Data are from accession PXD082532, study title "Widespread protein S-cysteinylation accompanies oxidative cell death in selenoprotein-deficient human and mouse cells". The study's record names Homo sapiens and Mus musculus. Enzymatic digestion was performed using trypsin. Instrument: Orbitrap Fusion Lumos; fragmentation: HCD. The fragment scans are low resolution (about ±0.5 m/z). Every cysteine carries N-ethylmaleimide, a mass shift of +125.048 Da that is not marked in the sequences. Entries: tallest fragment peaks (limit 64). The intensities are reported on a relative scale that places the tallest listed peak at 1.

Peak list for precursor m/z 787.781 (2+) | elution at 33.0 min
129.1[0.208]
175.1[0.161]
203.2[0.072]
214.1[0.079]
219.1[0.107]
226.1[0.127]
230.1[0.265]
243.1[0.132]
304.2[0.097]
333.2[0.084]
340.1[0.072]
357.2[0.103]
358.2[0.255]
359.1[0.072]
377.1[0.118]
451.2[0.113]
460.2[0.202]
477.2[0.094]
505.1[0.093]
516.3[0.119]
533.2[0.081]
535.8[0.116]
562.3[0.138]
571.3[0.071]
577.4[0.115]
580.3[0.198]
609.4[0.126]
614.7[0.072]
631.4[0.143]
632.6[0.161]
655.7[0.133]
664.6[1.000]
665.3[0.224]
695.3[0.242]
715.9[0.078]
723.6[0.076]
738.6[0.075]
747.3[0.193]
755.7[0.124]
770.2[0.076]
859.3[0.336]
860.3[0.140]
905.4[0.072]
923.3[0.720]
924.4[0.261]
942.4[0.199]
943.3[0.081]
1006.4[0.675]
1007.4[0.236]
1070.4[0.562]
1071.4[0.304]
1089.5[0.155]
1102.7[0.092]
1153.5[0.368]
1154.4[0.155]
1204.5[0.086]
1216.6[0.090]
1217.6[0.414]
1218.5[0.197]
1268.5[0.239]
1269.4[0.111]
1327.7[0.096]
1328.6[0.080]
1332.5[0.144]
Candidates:
#1 GANDFM[Oxidation]CDEM[Oxidation]ER [0.99]
Mods: oxidation on M6 and oxidation on M10 | Chemical formula: C61H91N17O26S3 | Theoretical neutral mass: 1573.5483 Da | Residues whose order the peaks leave open: G1-A2
Annotated peaks: 175.1 y1 | 304.2 y2 | 451.2 y3 | 580.3 y4 | 695.3 y5 | 923.3 y6 | 1070.4 y7 | 535.8 y7²⁺ | 1217.6 y8 | 609.4 y8²⁺ | 1332.5 y9 | 723.6 y10²⁺ | 129.1 b2 | 243.1 b3 | 358.2 b4 | 562.3 y4-H2O | 905.4 y6-H2O | 226.1 b3-NH3 | 340.1 b4-H2O | 477.2 a5 | 359.1 b4 13C | 924.4 y6 13C | 1071.4 y7 13C | 1218.5 y8 13C